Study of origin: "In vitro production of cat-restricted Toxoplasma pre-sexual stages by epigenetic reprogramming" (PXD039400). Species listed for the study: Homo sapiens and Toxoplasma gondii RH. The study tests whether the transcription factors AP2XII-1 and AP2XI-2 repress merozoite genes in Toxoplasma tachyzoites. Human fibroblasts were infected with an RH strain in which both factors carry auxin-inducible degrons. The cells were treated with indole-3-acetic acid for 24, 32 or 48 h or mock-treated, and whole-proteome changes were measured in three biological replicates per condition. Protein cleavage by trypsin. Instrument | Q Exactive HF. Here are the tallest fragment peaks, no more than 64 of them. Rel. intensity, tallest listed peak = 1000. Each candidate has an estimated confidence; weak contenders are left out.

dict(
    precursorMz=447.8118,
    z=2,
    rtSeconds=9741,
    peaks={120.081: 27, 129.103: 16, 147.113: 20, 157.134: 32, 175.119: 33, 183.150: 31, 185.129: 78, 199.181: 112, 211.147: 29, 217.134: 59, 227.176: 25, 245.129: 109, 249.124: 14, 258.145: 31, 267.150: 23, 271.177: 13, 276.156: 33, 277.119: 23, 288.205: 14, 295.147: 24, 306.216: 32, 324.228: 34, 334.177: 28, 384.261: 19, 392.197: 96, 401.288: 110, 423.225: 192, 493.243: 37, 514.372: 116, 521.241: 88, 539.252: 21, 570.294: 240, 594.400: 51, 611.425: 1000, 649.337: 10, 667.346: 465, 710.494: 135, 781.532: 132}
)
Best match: VALPLILR [confident]
Chemical formula: C43H79N11O9; Monoisotopic mass: 893.6062 Da; Precursor error: +3.2 ppm; Share of listed intensity explained: 39%; Bonds covered: 5 of 7; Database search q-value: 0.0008; Measured neutral mass: 893.609 Da; Order not fixed by the main ion series: V1-L3
Labelled peaks:
175.119: y1
271.177: y2-NH3
288.205: y2
306.216: y5++
384.261: y3-NH3
401.288: y3
514.372: y4
594.400: y5-NH3
611.425: y5
Probably mixed in: LLPFFEK/2 at m/z 447.26, with y1 147.113, b2 227.176, y2 276.156, b3 324.228, y3 423.225, y4 570.294, y5 667.346